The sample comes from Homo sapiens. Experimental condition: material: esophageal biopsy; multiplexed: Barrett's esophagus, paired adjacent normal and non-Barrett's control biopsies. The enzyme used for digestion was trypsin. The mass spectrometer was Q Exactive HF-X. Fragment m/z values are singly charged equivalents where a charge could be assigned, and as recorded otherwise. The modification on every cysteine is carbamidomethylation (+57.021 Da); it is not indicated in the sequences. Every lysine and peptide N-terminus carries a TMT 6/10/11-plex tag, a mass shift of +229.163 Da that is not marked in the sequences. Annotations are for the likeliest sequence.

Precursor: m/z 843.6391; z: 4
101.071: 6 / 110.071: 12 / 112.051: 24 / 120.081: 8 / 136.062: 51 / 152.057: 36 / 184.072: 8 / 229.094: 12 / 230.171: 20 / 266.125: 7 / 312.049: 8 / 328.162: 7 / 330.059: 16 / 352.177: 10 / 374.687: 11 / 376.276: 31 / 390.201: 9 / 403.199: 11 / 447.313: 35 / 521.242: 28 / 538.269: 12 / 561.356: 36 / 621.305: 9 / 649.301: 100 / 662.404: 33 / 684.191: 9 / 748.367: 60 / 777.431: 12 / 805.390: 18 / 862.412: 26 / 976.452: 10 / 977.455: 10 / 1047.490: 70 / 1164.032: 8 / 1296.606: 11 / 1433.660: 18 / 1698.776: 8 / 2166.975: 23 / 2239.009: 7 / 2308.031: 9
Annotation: 376.276 -> y1+; 447.313 -> y2+; 561.356 -> y3+; 662.404 -> y4+; 777.431 -> y5+; 1296.606 -> y10+; 1433.660 -> y11+; 1698.776 -> y13+; 2166.975 -> y17+; 390.201 -> b1+; 521.242 -> b2+; 649.301 -> b3+; 748.367 -> b4+; 805.390 -> b5+; 862.412 -> b6+; 976.452 -> b7+; 1047.490 -> b8+; 2308.031 -> y19-NH3+; 621.305 -> a3+; 229.094 -> internal-GGN; 266.125 -> internal-HQ; 328.162 -> internal-VGGN; 101.071 -> immonium Q; 110.071 -> immonium H; 120.081 -> immonium F; 230.171 -> cleaved tag; 977.455 -> b7+ M+1
Putative peptide: CMQVGGNASASSFFHQHGCSTNDTNAK (prob. 0.99)
PTMs: only the fixed ones
Formula: C133[13C]8H217N41[15N]2O47S3
Calculated mass: 3370.5283 Da
Precursor error: -0.3 ppm
Matched intensity: 75%
Cleavages seen: 17 of 26
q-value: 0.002
From protein: ADP-ribosylation factor GTPase-activating protein 3 (ARFGAP3, Q9NP61)
Location: 78-104
Measured neutral mass: 3370.527 Da
Order taken from the database: S9-A10, S11-F14, H15-Q16, G18-N22